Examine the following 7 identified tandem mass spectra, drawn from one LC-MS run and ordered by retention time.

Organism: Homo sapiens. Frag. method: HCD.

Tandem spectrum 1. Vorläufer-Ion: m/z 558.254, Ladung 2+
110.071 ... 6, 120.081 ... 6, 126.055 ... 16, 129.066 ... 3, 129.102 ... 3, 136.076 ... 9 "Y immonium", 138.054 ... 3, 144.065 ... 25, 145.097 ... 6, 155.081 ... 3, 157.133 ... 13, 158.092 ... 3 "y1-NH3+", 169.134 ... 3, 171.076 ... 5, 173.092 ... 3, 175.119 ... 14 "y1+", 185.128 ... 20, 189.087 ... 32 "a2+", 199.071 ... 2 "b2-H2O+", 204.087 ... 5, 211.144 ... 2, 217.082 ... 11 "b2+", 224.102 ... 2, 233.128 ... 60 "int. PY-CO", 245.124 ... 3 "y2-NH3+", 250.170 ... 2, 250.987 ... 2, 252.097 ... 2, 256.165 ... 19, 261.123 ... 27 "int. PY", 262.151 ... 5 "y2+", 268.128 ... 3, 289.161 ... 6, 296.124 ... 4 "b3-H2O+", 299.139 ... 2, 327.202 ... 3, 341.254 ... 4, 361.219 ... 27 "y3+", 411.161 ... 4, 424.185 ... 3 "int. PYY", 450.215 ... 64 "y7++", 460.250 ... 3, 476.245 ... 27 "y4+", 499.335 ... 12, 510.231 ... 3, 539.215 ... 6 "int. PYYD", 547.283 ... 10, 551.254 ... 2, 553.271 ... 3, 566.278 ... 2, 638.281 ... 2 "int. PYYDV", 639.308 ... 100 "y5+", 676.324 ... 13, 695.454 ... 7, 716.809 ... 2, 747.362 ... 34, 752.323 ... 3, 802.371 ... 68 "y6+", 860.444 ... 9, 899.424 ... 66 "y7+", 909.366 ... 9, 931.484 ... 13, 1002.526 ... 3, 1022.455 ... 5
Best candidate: DTPYYDVSR
Posterior probability: 0.99
Runners-up: none in contention

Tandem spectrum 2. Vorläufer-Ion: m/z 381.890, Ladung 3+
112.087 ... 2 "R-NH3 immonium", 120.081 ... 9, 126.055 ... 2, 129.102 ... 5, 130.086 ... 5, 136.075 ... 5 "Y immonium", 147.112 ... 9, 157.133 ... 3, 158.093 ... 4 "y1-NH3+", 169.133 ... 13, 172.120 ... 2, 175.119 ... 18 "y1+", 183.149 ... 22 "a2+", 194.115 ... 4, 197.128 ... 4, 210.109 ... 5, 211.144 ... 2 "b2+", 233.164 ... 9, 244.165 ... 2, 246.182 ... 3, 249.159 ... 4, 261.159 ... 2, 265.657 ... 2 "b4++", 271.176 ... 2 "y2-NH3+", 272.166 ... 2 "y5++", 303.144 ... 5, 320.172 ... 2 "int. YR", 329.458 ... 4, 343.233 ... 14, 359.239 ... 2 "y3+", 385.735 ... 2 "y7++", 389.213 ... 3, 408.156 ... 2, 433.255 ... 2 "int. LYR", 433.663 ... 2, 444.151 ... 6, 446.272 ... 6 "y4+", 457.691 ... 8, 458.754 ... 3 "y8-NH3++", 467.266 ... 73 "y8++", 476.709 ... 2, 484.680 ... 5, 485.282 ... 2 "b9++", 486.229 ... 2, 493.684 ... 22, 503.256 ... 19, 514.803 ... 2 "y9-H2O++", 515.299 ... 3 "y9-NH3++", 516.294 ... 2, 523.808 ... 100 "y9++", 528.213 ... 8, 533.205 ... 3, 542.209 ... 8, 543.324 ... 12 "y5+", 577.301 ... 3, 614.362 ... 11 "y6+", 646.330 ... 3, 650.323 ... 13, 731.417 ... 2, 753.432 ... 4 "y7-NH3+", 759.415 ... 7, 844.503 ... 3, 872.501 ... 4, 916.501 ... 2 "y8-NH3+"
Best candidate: PLYRAPSALR
Posterior probability: 0.90
Runners-up: none in contention

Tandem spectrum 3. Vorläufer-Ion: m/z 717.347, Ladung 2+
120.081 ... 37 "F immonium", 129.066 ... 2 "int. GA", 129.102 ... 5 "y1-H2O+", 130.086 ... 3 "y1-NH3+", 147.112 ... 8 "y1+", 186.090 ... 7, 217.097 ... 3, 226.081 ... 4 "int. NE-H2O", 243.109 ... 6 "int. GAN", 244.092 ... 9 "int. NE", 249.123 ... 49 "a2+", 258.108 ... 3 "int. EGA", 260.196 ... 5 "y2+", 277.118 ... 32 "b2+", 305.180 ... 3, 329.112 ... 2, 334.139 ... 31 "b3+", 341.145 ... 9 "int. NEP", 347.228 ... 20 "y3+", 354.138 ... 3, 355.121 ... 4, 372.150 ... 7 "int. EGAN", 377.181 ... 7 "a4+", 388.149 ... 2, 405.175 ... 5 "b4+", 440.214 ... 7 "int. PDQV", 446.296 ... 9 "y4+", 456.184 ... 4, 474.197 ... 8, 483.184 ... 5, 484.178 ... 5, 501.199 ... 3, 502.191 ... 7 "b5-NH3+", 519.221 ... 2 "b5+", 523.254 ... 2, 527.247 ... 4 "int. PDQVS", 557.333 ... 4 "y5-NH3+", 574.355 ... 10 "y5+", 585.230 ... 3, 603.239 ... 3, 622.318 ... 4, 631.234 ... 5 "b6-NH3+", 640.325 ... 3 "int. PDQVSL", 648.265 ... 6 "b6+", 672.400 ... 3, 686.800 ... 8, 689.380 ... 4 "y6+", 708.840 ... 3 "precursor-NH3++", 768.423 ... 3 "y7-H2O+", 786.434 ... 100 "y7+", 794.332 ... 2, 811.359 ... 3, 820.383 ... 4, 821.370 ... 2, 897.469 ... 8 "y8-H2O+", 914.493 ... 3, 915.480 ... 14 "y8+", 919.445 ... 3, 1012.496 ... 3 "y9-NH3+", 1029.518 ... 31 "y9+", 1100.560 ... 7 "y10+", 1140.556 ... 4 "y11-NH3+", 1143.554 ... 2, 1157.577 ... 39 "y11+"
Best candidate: FEGANEPDQVSLK
Posterior probability: 0.99
Runners-up: none in contention

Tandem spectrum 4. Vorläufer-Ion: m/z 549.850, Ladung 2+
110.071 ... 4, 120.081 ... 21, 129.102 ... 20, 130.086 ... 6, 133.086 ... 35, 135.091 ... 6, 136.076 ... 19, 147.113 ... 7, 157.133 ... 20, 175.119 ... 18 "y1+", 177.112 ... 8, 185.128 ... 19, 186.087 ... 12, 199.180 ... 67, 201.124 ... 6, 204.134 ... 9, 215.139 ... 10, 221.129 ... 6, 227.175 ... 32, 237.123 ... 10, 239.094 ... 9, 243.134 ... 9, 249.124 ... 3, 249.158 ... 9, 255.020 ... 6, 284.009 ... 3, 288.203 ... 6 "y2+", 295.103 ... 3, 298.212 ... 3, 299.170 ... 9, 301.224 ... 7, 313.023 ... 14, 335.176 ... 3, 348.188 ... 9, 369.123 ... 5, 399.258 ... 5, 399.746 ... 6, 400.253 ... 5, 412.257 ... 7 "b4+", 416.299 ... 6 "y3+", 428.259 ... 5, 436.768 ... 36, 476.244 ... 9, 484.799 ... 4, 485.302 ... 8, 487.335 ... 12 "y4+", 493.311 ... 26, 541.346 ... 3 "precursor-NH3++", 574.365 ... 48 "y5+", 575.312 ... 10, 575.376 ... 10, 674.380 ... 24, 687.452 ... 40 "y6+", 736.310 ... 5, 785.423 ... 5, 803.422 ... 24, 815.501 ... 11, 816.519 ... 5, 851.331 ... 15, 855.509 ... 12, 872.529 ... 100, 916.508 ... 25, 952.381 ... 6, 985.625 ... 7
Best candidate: [Acetyl]-ALGKLSAKIR
Posterior probability: 0.90
Runners-up: ALGK[Acetyl]LSAKIR [0.05]
The fragments leave the site open.

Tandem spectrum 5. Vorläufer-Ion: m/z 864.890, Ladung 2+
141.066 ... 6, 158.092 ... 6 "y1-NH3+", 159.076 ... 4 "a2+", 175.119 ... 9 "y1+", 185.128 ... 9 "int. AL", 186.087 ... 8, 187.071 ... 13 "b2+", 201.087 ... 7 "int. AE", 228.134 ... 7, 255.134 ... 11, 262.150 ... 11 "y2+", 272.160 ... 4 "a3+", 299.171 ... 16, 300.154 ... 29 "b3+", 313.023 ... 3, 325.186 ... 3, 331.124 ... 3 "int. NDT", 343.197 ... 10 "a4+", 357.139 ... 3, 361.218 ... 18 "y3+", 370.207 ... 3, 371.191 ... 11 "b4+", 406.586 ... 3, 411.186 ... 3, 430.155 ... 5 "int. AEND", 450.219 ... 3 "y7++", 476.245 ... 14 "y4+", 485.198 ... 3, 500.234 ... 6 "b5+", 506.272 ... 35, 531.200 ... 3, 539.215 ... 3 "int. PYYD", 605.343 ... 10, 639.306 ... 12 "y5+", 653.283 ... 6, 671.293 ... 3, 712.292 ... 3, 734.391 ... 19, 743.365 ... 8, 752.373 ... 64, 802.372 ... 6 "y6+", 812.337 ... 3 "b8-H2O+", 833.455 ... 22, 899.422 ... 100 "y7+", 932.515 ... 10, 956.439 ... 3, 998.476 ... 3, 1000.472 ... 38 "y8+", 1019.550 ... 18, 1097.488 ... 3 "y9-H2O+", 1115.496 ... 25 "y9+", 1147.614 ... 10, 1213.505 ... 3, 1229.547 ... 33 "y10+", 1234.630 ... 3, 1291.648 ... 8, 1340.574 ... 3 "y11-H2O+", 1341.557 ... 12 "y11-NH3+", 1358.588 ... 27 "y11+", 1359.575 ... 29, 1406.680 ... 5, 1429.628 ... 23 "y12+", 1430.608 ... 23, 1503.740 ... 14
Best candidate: N[Deamidated]ALAENDTPYYDVSR
Posterior probability: 0.99
Runners-up: none in contention

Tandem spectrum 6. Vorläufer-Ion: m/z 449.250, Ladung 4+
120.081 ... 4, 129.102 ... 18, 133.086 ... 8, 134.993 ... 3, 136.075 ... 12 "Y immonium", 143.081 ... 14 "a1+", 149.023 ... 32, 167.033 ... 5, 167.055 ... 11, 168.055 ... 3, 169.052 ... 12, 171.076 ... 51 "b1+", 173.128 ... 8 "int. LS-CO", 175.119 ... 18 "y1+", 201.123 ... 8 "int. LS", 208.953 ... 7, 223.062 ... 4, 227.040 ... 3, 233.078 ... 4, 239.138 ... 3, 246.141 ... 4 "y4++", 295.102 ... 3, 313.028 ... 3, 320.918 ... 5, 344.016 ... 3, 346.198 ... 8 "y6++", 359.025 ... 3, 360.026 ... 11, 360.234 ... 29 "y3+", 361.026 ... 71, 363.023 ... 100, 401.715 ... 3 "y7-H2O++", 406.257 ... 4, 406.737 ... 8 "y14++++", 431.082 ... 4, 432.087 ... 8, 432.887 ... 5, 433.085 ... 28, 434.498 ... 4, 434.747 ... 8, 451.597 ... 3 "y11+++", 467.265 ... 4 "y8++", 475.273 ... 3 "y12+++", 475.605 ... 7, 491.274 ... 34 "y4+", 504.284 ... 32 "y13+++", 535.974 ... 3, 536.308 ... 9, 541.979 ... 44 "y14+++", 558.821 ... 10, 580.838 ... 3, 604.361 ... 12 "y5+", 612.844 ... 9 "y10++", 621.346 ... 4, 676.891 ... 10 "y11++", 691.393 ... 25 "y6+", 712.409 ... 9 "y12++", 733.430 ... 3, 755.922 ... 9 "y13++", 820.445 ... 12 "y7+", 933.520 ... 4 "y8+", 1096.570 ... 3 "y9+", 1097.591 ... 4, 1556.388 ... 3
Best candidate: [Acetyl]-QLSAKKYLESLMGKR
Posterior probability: 0.90
Runners-up: none in contention

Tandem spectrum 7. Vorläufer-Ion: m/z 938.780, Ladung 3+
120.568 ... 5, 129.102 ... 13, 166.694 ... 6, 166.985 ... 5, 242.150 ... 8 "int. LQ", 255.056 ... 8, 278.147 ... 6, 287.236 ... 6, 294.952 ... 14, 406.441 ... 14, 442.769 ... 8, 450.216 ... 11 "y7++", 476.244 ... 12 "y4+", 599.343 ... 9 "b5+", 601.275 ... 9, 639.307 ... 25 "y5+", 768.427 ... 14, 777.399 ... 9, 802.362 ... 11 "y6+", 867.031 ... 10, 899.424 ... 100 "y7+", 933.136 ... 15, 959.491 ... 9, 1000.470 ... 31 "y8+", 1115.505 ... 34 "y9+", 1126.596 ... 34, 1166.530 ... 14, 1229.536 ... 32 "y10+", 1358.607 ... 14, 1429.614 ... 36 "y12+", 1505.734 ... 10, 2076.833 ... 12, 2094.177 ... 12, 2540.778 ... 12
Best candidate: LKEDIDMLQNALAENDTPYYDVSR picked at isotope +1
Posterior probability: 0.90
Runners-up: none in contention